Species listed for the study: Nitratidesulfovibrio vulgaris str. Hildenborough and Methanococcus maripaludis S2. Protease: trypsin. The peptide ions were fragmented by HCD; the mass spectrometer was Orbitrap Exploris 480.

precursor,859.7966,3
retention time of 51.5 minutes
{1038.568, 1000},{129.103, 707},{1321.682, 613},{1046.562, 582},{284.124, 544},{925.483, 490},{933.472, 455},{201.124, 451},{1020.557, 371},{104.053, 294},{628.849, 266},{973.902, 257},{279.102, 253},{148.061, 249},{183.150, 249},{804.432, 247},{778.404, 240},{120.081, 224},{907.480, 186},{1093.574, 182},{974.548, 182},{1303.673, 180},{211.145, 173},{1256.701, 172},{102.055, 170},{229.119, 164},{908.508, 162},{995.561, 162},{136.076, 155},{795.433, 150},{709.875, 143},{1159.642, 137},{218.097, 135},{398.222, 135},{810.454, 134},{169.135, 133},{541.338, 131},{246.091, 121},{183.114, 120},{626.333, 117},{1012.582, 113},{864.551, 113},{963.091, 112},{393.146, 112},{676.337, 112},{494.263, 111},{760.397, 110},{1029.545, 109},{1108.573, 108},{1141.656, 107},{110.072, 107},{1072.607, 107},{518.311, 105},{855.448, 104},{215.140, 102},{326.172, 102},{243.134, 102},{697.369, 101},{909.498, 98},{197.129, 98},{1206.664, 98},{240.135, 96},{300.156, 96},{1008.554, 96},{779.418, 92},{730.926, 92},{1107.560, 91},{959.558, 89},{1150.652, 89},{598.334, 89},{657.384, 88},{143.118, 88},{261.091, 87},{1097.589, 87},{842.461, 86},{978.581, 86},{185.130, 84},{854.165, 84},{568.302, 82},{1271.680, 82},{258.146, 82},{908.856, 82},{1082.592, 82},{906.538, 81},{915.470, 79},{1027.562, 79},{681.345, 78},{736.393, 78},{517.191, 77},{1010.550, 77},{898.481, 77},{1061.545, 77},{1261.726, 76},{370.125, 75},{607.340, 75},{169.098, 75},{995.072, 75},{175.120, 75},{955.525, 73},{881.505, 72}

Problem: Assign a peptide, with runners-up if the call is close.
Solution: EVALDLHFIPADPLLEKLGINME (confidence 0.99)

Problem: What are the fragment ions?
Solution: a1 = 102.055, Imm-M = 104.053, Imm-H = 110.072, Imm-F = 120.081, y1 = 148.061, int PA = 169.098, int IP-CO = 183.150, int AL = 185.130, a2 = 201.124, int IP = 211.145, int LE-CO = 215.140, int NM-CO = 218.097, b2 = 229.119, int EK-H2O = 240.135, int LE = 243.134, int NM = 246.091, int EK = 258.146, y2-H2O = 261.091, y2 = 279.102, int PAD = 284.124, b3 = 300.156, int DPL = 326.172, y3 = 393.146, int LHF = 398.222, int PADPL = 494.263, y11 2+ = 628.849, y6 = 676.337, b13 2+ = 709.875, b7-H2O = 760.397, b7 = 778.404, y7 = 804.432, b8-H2O = 907.480, y8-H2O = 915.470, b8 = 925.483, y8 = 933.472, b9-H2O = 1020.557, b19-H2O 2+ = 1027.562, y9-NH3 = 1029.545, b9 = 1038.568, y9 = 1046.562, y10 = 1159.642, b11 = 1206.664, y11 = 1256.701, b12-H2O = 1303.673, b12 = 1321.682